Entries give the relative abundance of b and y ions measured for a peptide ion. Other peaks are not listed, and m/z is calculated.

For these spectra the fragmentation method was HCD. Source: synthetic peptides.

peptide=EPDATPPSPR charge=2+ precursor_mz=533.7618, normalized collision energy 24
<pre>
(272.172 m/z, 20) y2
(277.158 m/z, 140) y5^2+
(327.682 m/z, 20) y6^2+
(359.204 m/z, 10) y3
(456.257 m/z, 60) y4
(469.241 m/z, 30) y9^2+
(514.214 m/z, 30) b5
(553.309 m/z, 999) y5
(654.357 m/z, 130) y6
(725.394 m/z, 20) y7
(840.421 m/z, 40) y8
</pre>

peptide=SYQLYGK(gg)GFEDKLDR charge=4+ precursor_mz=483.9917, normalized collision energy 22
<pre>
(175.119 m/z, 50) y1
(251.103 m/z, 430) b2
(266.166 m/z, 40) y4^2+
(290.146 m/z, 20) y2
(323.680 m/z, 180) y5^2+
(379.161 m/z, 270) b3
(388.201 m/z, 30) y6^2+
(403.230 m/z, 70) y3
(407.879 m/z, 170) y9^3+
(426.886 m/z, 519) y10^3+
(461.735 m/z, 60) y7^2+
(477.738 m/z, 20) b7^2+
(481.241 m/z, 829) y11^3+
(490.246 m/z, 689) y8^2+
(492.245 m/z, 210) b4
(518.935 m/z, 619) y12^3+
(531.325 m/z, 20) y4
(561.621 m/z, 999) y13^3+
(611.315 m/z, 120) y9^2+
(615.976 m/z, 360) y14^3+
(639.826 m/z, 689) y10^2+
(646.352 m/z, 30) y5
(655.309 m/z, 50) b5
(712.330 m/z, 20) b6
(721.357 m/z, 460) y11^2+
(775.394 m/z, 20) y6
(777.899 m/z, 170) y12^2+
(979.484 m/z, 20) y8
</pre>

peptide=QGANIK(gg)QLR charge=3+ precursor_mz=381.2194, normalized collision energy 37
<pre>
(175.119 m/z, 500) y1
(186.087 m/z, 180) b2
(257.124 m/z, 40) b3
(288.203 m/z, 410) y2
(371.167 m/z, 40) b4
(386.245 m/z, 20) y5^2+
(416.262 m/z, 999) y3
(484.270 m/z, 40) b8^2+
(658.399 m/z, 230) y4
(771.484 m/z, 60) y5
(885.526 m/z, 10) y6
</pre>

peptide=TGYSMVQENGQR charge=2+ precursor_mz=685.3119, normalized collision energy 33
<pre>
(159.076 m/z, 130) b2
(175.119 m/z, 150) y1
(303.178 m/z, 30) y2
(322.140 m/z, 180) b3
(360.199 m/z, 120) y3
(366.175 m/z, 10) y6^2+
(409.172 m/z, 110) b4
(415.709 m/z, 30) y7^2+
(474.242 m/z, 300) y4
(540.212 m/z, 80) b5
(603.284 m/z, 380) y5
(639.281 m/z, 40) b6
(731.343 m/z, 999) y6
(830.411 m/z, 919) y7
(961.452 m/z, 450) y8
(1048.484 m/z, 829) y9
(1211.547 m/z, 70) y10
(1268.569 m/z, 30) y11
</pre>

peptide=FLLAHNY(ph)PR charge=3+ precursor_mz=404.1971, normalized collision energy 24
<pre>
(261.160 m/z, 90) b2
(272.172 m/z, 30) y2
(383.655 m/z, 519) y5^2+
(419.174 m/z, 340) y6^2+
(475.716 m/z, 999) y7^2+
(515.201 m/z, 30) y3
(532.258 m/z, 549) y8^2+
(629.244 m/z, 160) y4
(766.303 m/z, 70) y5
(837.340 m/z, 50) y6
</pre>

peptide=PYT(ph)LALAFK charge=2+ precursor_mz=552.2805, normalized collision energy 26
<pre>
(147.113 m/z, 729) y1
(261.123 m/z, 819) b2
(294.181 m/z, 779) y2
(365.218 m/z, 579) y3
(442.137 m/z, 629) b3
(478.302 m/z, 380) y4
(549.340 m/z, 949) y5
(555.221 m/z, 110) b4
(626.259 m/z, 250) b5
(662.424 m/z, 999) y6
(739.343 m/z, 120) b6
(810.380 m/z, 160) b7
(843.438 m/z, 519) y7
(957.448 m/z, 30) b8
(1006.501 m/z, 589) y8
</pre>

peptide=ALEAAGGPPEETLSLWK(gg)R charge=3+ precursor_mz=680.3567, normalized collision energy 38
<pre>
(175.119 m/z, 270) y1
(185.128 m/z, 619) b2
(314.171 m/z, 330) b3
(385.208 m/z, 110) b4
(417.257 m/z, 200) y2
(456.245 m/z, 20) b5
(570.288 m/z, 50) b7
(603.336 m/z, 490) y3
(667.341 m/z, 50) b8
(686.865 m/z, 170) y10^2+
(716.420 m/z, 310) y4
(735.391 m/z, 999) y11^2+
(803.452 m/z, 919) y5
(916.536 m/z, 390) y6
(1017.584 m/z, 440) y7
(1146.627 m/z, 370) y8
(1275.669 m/z, 250) y9
(1372.722 m/z, 829) y10
(1469.775 m/z, 110) y11
(1583.818 m/z, 20) y13
</pre>

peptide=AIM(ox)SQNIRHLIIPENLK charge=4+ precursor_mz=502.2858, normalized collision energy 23
<pre>
(185.128 m/z, 92) b2
(300.671 m/z, 92) y5^2+
(357.213 m/z, 31) y6^2+
(394.213 m/z, 31) b10^3+
(431.908 m/z, 77) b11^3+
(469.603 m/z, 61) b12^3+
(501.954 m/z, 108) b13^3+
(534.274 m/z, 61) b9^2+
(558.993 m/z, 138) y14^3+
(590.816 m/z, 200) b10^2+
(600.335 m/z, 446) y5
(608.005 m/z, 999) y15^3+
(645.700 m/z, 46) y16^3+
(647.358 m/z, 323) b11^2+
(703.900 m/z, 46) b12^2+
(713.419 m/z, 92) y6
(826.503 m/z, 31) y7
</pre>

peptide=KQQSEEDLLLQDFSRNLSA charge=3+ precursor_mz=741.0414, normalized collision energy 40
<pre>
(177.087 m/z, 539) y2
(257.161 m/z, 160) b2
(365.672 m/z, 50) b6^2+
(385.219 m/z, 220) b3
(423.185 m/z, 100) b7^2+
(455.225 m/z, 70) y8^2+
(472.251 m/z, 130) b4
(560.315 m/z, 150) y5
(601.294 m/z, 210) b5
(647.347 m/z, 260) y6
(730.337 m/z, 210) b6
(794.416 m/z, 659) y7
(845.364 m/z, 999) b7
(909.442 m/z, 639) y8
(958.448 m/z, 669) b8
(966.477 m/z, 70) b16^2+
(1037.501 m/z, 480) y9
(1071.532 m/z, 400) b9
(1150.585 m/z, 200) y10
</pre>